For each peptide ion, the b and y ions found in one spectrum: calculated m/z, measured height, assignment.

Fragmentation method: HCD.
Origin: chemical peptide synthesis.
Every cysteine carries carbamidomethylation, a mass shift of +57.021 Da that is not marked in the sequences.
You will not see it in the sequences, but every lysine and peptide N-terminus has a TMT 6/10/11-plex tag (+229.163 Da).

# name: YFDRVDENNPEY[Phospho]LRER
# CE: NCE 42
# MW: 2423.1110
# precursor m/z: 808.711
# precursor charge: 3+
175.119(87) <y1>
230.635(1) <y3++>
304.162(34) <y2>
393.234(47) <b1>
406.219(39) <b4++>
408.692(5) <y5++>
455.753(4) <b5++>
460.263(4) <y3>
513.266(100) <b6++>
521.740(24) <y7++>
540.302(26) <b2>
573.347(3) <y4>
577.788(15) <b7++>
634.809(25) <b8++>
655.329(69) <b3>
691.831(39) <b9++>
740.357(9) <b10++>
804.878(25) <b11++>
811.430(3) <b4>
816.376(10) <y5>
885.402(10) <y13++>
926.393(5) <b12++>
1042.472(14) <y7>
1154.568(2) <b7>
1156.515(3) <y8>
1268.611(4) <b8>
1382.654(5) <b9>
//

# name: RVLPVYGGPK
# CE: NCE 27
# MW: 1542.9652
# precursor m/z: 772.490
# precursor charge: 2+
376.276(20) <y1>
386.271(100) <b1>
473.328(53) <y2>
485.340(33) <b2>
530.350(28) <y3>
587.371(56) <y4>
598.424(74) <b3>
794.545(25) <b5>
946.556(81) <y7>
957.608(27) <b6>
1014.630(19) <b7>
1059.640(21) <y8>
1071.651(27) <b8>
1158.708(46) <y9>
//

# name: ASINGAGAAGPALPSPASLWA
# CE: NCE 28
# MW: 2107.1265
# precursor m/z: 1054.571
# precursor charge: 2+
276.134(9) <y2>
301.207(2) <b1>
389.218(1) <y3>
501.323(3) <b3>
615.366(5) <b4>
644.340(22) <y6>
672.388(2) <b5>
743.425(9) <b6>
800.446(4) <b7>
828.425(42) <y8>
871.484(16) <b8>
941.509(10) <y9>
942.521(38) <b9>
999.542(27) <b10>
1109.599(6) <y11>
1166.620(9) <y12>
1167.632(27) <b12>
1237.658(1) <y13>
1280.716(100) <b13>
1464.801(14) <b15>
1632.891(2) <b17>
//

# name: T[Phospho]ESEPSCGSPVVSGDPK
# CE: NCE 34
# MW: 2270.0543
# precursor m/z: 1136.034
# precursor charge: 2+
376.276(4) <y1>
411.184(3) <b1>
473.328(100) <y2>
540.227(3) <b2>
588.355(1) <y3>
645.377(3) <y4>
732.409(6) <y5>
756.301(6) <b4>
831.477(3) <y6>
1027.599(4) <y8>
1171.652(1) <y10>
1515.767(4) <y13>
//

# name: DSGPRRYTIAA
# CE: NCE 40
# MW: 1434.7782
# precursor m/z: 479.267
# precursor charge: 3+
161.092(36) <y2>
345.197(100) <b1>
371.706(6) <b5++>
432.229(18) <b2>
449.756(5) <b6++>
474.275(3) <y8++>
489.251(21) <b3>
502.785(4) <y9++>
531.288(3) <b7++>
538.287(6) <y5>
546.301(63) <y10++>
581.812(6) <b8++>
586.303(2) <b4>
638.354(4) <b9++>
694.388(2) <y6>
742.405(2) <b5>
//

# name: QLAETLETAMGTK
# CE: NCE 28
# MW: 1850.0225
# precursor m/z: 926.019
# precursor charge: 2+
358.229(100) <b1>
376.276(73) <y1>
471.313(87) <b2>
477.323(26) <y2>
534.345(70) <y3>
542.350(61) <b3>
665.385(53) <y4>
671.393(74) <b4>
736.422(48) <y5>
772.440(40) <b5>
837.470(58) <y6>
885.524(47) <b6>
966.513(49) <y7>
1014.567(52) <b7>
1079.597(28) <y8>
1115.615(20) <b8>
1180.645(40) <y9>
1186.652(16) <b9>
1309.687(21) <y10>
1380.724(22) <y11>
1475.761(11) <b12>
1493.808(26) <y12>
//

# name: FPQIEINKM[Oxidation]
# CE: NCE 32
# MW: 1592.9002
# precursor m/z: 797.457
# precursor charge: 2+
377.239(100) <b1>
474.291(2) <b2>
523.311(3) <y2>
602.350(14) <b3>
609.342(14) <y8++>
637.354(10) <y3>
714.934(27) <b8++>
715.434(20) <b4>
750.438(9) <y4>
844.477(20) <b5>
879.481(13) <y5>
957.561(11) <b6>
992.565(9) <y6>
1071.604(7) <b7>
1217.676(54) <y8>
//

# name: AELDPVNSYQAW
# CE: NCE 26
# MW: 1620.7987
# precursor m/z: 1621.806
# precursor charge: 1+
301.207(2) <b1>
430.250(4) <b2>
543.334(7) <b3>
658.361(100) <b4>
755.414(3) <b5>
854.482(23) <b6>
964.452(16) <y8>
968.525(20) <b7>
1055.557(19) <b8>
1079.479(2) <y9>
1218.620(20) <b9>
1346.679(42) <b10>
1417.716(60) <b11>
//

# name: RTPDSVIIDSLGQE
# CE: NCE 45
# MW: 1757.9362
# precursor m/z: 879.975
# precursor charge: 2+
148.060(20) <y1>
276.119(7) <y2>
333.140(4) <y3>
386.271(57) <b1>
487.319(12) <b2>
499.795(100) <b7++>
556.337(20) <b8++>
584.372(7) <b3>
613.851(91) <b9++>
657.367(14) <b10++>
699.399(96) <b4>
742.420(5) <b12++>
786.431(39) <b5>
885.499(57) <b6>
998.583(27) <b7>
1111.667(5) <b8>
1226.694(29) <b9>
1313.726(2) <b10>
//

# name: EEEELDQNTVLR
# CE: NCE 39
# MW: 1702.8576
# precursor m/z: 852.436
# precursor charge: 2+
175.119(60) <y1>
288.203(12) <y2>
359.213(39) <b1>
387.271(8) <y3>
488.255(33) <b2>
488.319(6) <y4>
602.362(10) <y5>
617.298(29) <b3>
730.421(100) <y6>
746.341(66) <b4>
845.448(8) <y7>
859.425(33) <b5>
958.532(14) <y8>
974.452(63) <b6>
1087.574(11) <y9>
1102.510(13) <b7>
1216.617(13) <y10>
1317.601(2) <b9>
1345.659(9) <y11>
//

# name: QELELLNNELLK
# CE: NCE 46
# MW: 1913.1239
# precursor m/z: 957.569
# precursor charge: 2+
358.229(58) <b1>
376.276(40) <y1>
487.271(94) <b2>
489.360(19) <y2>
600.355(45) <b3>
602.444(9) <y3>
729.398(100) <b4>
731.486(3) <y4>
842.482(33) <b5>
845.529(3) <y5>
955.566(9) <b6>
959.572(2) <y6>
1069.609(5) <b7>
1072.656(1) <y7>
1183.652(3) <b8>
1312.695(1) <b9>
//